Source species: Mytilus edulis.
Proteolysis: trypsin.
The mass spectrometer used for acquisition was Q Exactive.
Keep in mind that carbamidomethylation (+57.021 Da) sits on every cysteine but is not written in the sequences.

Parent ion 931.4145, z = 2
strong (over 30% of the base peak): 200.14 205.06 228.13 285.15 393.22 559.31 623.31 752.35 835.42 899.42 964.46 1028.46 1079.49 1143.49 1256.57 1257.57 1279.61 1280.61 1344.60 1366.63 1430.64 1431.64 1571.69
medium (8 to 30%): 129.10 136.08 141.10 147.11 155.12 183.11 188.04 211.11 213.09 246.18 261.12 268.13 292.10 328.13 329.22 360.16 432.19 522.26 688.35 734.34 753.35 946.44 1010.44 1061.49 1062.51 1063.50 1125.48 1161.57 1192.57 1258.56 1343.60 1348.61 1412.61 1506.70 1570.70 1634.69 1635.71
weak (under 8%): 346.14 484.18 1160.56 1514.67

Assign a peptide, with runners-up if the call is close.
NLGM[Oxidation]SSLDEFETEM[Oxidation]VK
Estimated confidence: high
Other possibilities: -

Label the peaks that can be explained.
y1	147.11
y2	246.18
y3	393.22
y4	522.26
y5	623.31
y6	752.35
y7	899.42
y8	1028.46
y9	1143.49
y10	1256.57
y11	1343.60
y12	1430.64
y14	1634.69
b2	228.13
b3	285.15
b4	432.19
y1-H2O	129.10
y3-CH4SO	329.22
y5-CH4SO	559.31
y6-CH4SO	688.35
y6-H2O	734.34
y7-CH4SO	835.42
y8-CH4SO	964.46
y8-H2O	1010.44
y9-CH4SO	1079.49
y9-H2O	1125.48
y10-CH4SO	1192.57
y11-CH4SO	1279.61
y12-CH4SO	1366.63
y12-H2O	1412.61
b2-NH3	211.11
b3-NH3	268.13
a2	200.14
internal-GM[Oxidation]	205.06
internal-GM[Oxidation]S	292.10
y10 iso1	1257.57
y11-CH4SO iso1	1280.61
y11 iso1	1344.60
y12 iso1	1431.64

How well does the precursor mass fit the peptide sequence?
The deviation from the calculated m/z of 931.4133 is +1.2 ppm.